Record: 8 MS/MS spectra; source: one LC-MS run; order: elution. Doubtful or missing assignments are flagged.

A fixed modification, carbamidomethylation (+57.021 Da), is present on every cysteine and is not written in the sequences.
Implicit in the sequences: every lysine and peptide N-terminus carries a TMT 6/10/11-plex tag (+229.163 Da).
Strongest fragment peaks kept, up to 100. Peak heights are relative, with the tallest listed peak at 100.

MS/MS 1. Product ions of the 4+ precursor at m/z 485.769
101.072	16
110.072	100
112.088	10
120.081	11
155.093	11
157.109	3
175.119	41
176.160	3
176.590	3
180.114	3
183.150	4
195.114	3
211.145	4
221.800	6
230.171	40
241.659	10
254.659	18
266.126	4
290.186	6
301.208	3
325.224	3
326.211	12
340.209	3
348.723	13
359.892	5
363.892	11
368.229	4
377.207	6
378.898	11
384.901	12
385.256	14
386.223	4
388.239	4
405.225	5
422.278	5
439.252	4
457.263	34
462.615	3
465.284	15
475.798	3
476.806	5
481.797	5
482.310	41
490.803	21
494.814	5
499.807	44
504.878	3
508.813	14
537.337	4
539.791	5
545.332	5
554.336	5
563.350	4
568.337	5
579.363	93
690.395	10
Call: AGPPMGSRFRDGPPLR
Confidence: 75%
Other contenders: none found
Observed mass: 1939.047 Da
Assigned peaks: 112.088 R-NH3 immonium, 120.081 F immonium, 157.109 y1-H2O, 175.119 y1, 230.171 cleaved tag, 241.659 y4²⁺, 301.208 b1, 368.229 y3-NH3, 385.256 y3, 465.284 y4-NH3, 482.310 y4

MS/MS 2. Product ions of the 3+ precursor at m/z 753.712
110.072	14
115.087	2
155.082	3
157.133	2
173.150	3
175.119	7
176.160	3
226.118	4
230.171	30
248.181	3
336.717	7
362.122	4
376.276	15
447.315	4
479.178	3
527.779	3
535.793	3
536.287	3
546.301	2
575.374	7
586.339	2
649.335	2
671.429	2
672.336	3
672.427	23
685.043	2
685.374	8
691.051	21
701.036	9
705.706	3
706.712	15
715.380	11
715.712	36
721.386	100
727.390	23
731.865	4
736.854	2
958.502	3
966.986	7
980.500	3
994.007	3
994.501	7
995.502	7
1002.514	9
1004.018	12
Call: unidentified
Observed mass: 2258.114 Da

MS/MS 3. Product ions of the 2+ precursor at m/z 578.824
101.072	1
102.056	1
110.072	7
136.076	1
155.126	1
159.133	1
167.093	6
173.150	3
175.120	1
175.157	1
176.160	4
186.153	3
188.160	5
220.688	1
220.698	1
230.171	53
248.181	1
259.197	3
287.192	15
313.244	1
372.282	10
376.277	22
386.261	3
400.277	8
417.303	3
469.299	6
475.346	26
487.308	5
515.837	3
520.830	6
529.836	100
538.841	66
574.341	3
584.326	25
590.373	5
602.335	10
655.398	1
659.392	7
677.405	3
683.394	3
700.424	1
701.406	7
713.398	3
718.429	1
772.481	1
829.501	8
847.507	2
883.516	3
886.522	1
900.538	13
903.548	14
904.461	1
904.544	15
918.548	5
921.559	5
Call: unassigned
Observed mass: 1155.633 Da

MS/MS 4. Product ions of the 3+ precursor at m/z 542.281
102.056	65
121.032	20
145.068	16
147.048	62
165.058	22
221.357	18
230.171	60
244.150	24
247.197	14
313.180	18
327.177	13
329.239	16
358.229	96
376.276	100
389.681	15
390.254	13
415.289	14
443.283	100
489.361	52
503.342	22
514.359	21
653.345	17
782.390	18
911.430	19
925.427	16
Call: unidentified
Observed mass: 1623.821 Da

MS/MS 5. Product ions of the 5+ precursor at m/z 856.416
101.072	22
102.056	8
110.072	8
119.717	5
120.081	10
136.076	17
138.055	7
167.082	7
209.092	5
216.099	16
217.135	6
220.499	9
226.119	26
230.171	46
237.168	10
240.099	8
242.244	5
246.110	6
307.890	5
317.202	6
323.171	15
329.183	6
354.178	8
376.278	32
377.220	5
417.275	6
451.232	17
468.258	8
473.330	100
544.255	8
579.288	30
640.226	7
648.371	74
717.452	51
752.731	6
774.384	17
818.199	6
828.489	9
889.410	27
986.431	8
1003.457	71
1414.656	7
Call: no reliable match
Observed mass: 4277.044 Da

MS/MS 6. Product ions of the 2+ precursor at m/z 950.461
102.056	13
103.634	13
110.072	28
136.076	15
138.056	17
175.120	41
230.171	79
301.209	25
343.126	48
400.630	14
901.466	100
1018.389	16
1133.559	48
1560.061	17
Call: no confident match
Observed mass: 1898.907 Da

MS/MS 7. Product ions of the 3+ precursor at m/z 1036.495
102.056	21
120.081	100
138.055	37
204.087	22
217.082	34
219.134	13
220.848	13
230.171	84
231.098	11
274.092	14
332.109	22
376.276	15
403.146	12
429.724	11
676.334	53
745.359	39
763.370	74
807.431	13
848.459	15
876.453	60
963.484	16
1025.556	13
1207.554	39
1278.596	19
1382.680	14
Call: no peptide assigned
Observed mass: 3106.463 Da

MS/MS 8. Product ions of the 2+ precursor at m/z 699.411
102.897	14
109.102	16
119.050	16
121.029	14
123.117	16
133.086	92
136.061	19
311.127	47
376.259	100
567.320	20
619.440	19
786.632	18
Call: AHEELNVK
Confidence: 25%
Other contenders: none found
Observed mass: 1396.807 Da
Assigned peaks: 567.320 b3

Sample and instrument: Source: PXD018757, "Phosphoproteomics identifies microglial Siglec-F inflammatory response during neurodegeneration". Biological source: Mus musculus. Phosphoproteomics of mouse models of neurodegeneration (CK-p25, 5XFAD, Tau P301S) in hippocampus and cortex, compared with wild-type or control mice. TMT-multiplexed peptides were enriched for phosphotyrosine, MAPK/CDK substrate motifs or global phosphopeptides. Conditions of this sample: method: TMT labelled, phosphopeptide enrichment, LC-MS/MS. Digestion protease: trypsin. MS/MS fragmentation: HCD.